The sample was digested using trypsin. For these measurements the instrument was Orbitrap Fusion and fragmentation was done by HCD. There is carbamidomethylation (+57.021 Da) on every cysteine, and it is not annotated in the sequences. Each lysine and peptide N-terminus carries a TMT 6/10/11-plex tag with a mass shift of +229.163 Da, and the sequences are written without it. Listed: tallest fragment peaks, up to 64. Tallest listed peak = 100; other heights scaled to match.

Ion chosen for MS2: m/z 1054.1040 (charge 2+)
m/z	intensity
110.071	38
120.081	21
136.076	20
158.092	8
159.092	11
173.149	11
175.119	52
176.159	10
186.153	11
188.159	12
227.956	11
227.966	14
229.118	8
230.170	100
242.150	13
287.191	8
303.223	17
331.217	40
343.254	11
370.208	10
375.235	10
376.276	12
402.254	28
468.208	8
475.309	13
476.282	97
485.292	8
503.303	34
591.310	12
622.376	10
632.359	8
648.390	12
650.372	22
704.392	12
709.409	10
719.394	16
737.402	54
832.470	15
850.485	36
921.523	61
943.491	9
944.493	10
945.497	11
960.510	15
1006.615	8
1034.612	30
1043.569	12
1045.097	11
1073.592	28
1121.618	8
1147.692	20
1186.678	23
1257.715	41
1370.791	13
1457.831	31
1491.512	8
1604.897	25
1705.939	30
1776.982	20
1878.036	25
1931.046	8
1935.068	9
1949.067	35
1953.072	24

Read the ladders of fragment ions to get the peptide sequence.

For precursor m/z 1054.1040 and charge 2+: neutral mass 2106.193 Da.

The y ladder begins at 19.018 (water plus a proton) and is read from the C-terminus:
y1 175.119: +156.101 = R
y3 375.235: +200.116 = a gap that could be L/I + S, or T + V
y4 476.282: +101.047 = T
y5 591.310: +115.028 = D
y6 704.392: +113.082 = L/I
y8 960.510: +256.118 = a mass that would fit Q + Q
y9 1073.592: +113.082 = L/I
y10 1186.678: +113.086 = L/I
y11 1257.715: +71.037 = A
y12 1370.791: +113.076 = L/I
y13 1457.831: +87.040 = S
y14 1604.897: +147.066 = F
y15 1705.939: +101.042 = T
y16 1776.982: +71.043 = A
Last y ion to whole peptide (MH+): 330.22 = T with the terminal +229.16

b series | from N-terminus | start H+ (1.007):
b1 331.217: +330.210 = T with the terminal +229.16
b2 402.254: +71.037 = A
b3 503.303: +101.049 = T
b4 650.372: +147.069 = F
b5 737.402: +87.030 = S
b6 850.485: +113.083 = L/I
b7 921.523: +71.038 = A
b8 1034.612: +113.089 = L/I
b9 1147.692: +113.080 = L/I

What the steps support is TATFSLALL<256.118>LDT<200.116>R; they leave the rest open. Leu and Ile weigh the same, so both are written L.

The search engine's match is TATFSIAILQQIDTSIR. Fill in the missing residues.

The gap of 256.118 is QQ, calculated 256.117.
The gap of 200.116 is SI, calculated 200.116.
The whole peptide comes to 2106.189 Da, against 2106.193 measured.

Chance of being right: 0.99
What each peak is: {"175.119": "y1", "375.235": "y3", "476.282": "y4", "591.310": "y5", "704.392": "y6", "960.510": "y8", "1073.592": "y9", "1186.678": "y10", "1257.715": "y11", "1370.791": "y12", "1457.831": "y13", "1604.897": "y14", "1705.939": "y15", "1776.982": "y16", "331.217": "b1", "402.254": "b2", "503.303": "b3", "650.372": "b4", "737.402": "b5", "850.485": "b6", "921.523": "b7", "1034.612": "b8", "1147.692": "b9", "158.092": "y1-NH3", "943.491": "y8-NH3", "485.292": "b3-H2O", "632.359": "b4-H2O", "719.394": "b5-H2O", "832.470": "b6-H2O", "303.223": "a1", "475.309": "a3", "622.376": "a4", "709.409": "a5", "1006.615": "a8", "1045.097": "parent-H2O++", "229.118": "internal ID", "242.150": "internal LQ", "370.208": "internal LQQ", "120.081": "immonium F", "230.170": "whole tag", "944.493": "y8-NH3 isotope", "945.497": "y8-NH3 2nd isotope"}